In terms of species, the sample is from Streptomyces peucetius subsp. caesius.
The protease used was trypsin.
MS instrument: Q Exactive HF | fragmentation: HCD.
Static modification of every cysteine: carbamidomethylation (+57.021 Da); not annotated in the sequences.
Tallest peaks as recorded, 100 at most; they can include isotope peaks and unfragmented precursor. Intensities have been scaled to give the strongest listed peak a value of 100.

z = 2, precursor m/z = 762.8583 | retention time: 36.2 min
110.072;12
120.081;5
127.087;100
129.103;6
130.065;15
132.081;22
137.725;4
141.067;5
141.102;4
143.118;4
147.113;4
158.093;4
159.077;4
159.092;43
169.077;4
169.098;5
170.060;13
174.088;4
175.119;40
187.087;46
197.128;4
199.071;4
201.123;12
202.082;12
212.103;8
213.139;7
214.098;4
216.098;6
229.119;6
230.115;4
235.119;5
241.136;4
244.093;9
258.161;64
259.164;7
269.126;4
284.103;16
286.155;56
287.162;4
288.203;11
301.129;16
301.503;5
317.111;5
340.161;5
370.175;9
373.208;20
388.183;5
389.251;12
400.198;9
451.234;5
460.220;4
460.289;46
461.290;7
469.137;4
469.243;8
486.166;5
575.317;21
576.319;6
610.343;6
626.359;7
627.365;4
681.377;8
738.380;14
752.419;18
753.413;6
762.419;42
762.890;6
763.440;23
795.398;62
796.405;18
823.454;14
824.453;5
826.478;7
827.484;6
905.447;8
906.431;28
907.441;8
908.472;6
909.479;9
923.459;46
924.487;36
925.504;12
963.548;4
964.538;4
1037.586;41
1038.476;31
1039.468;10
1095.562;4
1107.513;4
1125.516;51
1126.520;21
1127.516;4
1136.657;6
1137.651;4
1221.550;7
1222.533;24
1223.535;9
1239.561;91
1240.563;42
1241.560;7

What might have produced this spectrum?
VWNSDQGYDATLR (0.98)

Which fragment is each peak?
mz,ion
158.09,y1-NH3
159.09,immonium W
174.09,int(NS-CO)
175.12,y1
202.08,int(NS)
216.10,int(DQ-CO)
244.09,int(DQ)
258.16,a2
259.16,a2 M+1
286.16,b2
287.16,b2 M+1
288.20,y2
301.13,int(WN)
317.11,int(NSD)
389.25,y3
400.20,b3
460.29,y4
461.29,y4 M+1
575.32,y5
576.32,y5 M+1
738.38,y6
795.40,y7
796.41,y7 M+1
905.45,y8-H2O
906.43,y8-NH3
907.44,y8-NH3 M+1
923.46,y8
1107.51,y10-H2O
1125.52,y10
1126.52,y10 M+1
1127.52,y10 M+2
1221.55,y11-H2O
1222.53,y11-NH3
1223.54,y11-NH3 M+1
1239.56,y11
1240.56,y11 M+1
1241.56,y11 M+2

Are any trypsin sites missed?
No site was missed.